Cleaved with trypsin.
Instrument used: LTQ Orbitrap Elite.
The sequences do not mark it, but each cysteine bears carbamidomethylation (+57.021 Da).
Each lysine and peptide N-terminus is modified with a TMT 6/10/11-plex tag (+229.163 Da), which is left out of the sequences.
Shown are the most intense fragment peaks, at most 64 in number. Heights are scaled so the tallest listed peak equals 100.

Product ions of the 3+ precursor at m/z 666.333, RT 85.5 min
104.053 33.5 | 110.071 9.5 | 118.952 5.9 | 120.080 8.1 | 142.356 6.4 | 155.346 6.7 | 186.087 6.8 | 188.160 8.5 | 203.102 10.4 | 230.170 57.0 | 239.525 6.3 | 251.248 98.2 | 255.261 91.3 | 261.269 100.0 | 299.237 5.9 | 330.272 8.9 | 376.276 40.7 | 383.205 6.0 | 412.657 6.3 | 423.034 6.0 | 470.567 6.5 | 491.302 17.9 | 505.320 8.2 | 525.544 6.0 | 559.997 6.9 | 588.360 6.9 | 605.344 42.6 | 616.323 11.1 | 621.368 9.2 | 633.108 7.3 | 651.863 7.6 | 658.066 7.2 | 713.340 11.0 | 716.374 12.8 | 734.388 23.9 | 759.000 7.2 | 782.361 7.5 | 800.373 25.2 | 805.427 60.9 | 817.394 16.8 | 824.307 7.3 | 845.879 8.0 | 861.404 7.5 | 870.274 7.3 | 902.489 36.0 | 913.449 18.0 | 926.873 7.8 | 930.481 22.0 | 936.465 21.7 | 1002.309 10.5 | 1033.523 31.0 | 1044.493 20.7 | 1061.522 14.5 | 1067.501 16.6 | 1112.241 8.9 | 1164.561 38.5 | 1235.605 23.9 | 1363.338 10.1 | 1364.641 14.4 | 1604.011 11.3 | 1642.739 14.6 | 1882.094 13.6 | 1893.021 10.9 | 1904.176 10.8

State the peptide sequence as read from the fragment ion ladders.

The precursor, m/z 666.333 with charge state 3+, has neutral mass 1995.977 Da.

y series from the C-terminal end, starting value H2O + H+ (19.018):
y1 376.276: +357.258 = K(+229.16)
y2 491.302: +115.026 = D
y3 605.344: +114.042 = N
y4 734.388: +129.044 = E
y5 805.427: +71.039 = A
y6 936.465: +131.038 = M
y7 1067.501: +131.036 = M
The gap from the last y ion to the whole peptide (MH+) is 929.48, which corresponds to a stretch of undetermined residues

b ions read from the N-terminal end; the starting point is a proton (1.007):
b? 616.323: +615.316 = a stretch of undetermined residues
b? 817.394: +201.071 = a gap that may be N + S (this step gives no order)
b? 930.481: +113.087 = L/I
b? 1061.522: +131.041 = M

Putting the steps together: [gap 615.316][gap 201.071]LMMAENDK. This is not a full sequence. L = Leu or Ile.

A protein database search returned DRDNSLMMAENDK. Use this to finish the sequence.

615.316 = [TMT6plex]-DRD (calculated 615.318)
201.071 = NS (calculated 201.075)
The peptide's calculated mass is 1995.976 Da.

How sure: firm
Peaks accounted for: y5 at 805.427 | whole tag at 230.170 | y3 at 605.344 | y1 at 376.276 | a6 at 902.489 | imm(M) at 104.053 | a7 at 1033.523 | b5-NH3 at 800.373 | y4 at 734.388 | b6 at 930.481 | y6 at 936.465 | b7-NH3 at 1044.493 | b6-NH3 at 913.449 | y2 at 491.302 | b5 at 817.394 | y7 at 1067.501 | b7 at 1061.522 | y10-NH3 at 1364.641 | y4-H2O at 716.374 | b3 at 616.323 | b4-NH3 at 713.340